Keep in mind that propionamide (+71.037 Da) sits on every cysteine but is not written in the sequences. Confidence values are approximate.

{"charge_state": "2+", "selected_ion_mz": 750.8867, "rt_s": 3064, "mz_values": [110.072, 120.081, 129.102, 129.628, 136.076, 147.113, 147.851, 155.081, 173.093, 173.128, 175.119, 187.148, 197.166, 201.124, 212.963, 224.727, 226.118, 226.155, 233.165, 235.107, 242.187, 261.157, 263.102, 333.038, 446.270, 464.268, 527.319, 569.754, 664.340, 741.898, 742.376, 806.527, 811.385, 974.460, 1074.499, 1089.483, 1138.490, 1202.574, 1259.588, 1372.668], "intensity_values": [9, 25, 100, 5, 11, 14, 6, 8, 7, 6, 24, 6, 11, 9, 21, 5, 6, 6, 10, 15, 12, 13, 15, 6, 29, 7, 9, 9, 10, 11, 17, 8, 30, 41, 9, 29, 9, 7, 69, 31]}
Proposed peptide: KLGLDYSYDLASR 99%
Chemical formula: C67H105N17O22
Calculated mass: 1499.7620 Da
Precursor error: -2.1 ppm
Matched intensity: 46%
Backbone bonds with an ion: 8 of 12
Annotated peaks: y1 175.12, y4 446.27, y7 811.39, y8 974.46, y9 1089.48, y10 1202.57, y11 1259.59, y12 1372.67, b2 242.19, b5 527.32, precursor-NH3 2+ 742.38, imm(Y) 136.08

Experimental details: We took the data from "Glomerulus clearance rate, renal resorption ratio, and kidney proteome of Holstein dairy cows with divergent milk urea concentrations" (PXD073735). Species: Bos taurus. Proteins were cut into peptides with trypsin. MS/MS acquired on Q Exactive HF.